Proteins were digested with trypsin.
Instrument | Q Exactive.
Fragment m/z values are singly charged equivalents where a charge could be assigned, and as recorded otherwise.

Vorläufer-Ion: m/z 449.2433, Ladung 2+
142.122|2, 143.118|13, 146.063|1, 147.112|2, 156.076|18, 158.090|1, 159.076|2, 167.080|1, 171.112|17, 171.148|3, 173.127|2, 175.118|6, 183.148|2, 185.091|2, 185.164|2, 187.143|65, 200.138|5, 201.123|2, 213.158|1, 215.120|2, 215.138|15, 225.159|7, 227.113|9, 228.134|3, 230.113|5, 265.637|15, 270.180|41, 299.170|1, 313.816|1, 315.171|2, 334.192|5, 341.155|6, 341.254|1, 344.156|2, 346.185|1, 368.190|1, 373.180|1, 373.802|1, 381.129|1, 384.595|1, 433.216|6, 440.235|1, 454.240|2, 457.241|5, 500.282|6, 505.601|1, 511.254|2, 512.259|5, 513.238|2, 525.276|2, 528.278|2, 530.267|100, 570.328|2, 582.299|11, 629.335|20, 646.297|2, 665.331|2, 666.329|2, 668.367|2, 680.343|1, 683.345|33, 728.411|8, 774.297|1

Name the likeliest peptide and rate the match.
  TLTGALNAH (prob. 0.99)

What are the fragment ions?
156.076 → y1
227.113 → y2
341.155 → y3
454.240 → y4
525.276 → y5
582.299 → y6
683.345 → y7
215.138 → b2
665.331 → y7-H2O
187.143 → a2
440.235 → parent-H2O 2+
230.113 → int. TGA
299.170 → int. ALN